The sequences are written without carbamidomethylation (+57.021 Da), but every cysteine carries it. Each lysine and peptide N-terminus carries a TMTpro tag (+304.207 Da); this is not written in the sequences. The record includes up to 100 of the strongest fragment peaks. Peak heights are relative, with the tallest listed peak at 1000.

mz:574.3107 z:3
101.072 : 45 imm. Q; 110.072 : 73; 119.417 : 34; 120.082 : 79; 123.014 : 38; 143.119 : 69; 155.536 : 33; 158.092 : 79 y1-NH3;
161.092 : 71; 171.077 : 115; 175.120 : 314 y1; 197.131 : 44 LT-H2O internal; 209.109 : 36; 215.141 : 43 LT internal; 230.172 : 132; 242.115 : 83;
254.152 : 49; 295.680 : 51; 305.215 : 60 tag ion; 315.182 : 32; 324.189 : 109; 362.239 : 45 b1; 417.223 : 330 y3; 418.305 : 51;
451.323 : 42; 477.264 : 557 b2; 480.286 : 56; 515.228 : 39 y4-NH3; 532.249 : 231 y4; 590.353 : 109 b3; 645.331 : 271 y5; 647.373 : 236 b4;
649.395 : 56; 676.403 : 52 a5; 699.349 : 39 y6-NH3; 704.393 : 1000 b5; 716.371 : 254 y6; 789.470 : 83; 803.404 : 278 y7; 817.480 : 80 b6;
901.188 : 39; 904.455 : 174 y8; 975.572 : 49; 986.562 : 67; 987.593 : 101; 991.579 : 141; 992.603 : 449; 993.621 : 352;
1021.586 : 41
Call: GDIGGLTSALDNQR (confident)
Chemical formula: C65[13C]7H122N20[15N]2O26
Theoretical neutral mass: 1719.9076 Da
Source protein: Voltage-dependent R-type calcium channel subunit alpha-1E (Cacna1e, Q61290)
Residues: 859-872
Species: Mus musculus
Neutral mass: 1719.910 Da

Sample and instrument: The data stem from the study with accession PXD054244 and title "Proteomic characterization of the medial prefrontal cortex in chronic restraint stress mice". The sample derives from Mus musculus. Recorded for this sample: material: medial prefrontal cortex. The digest was prepared with trypsin. Instrument used: Orbitrap Fusion Lumos.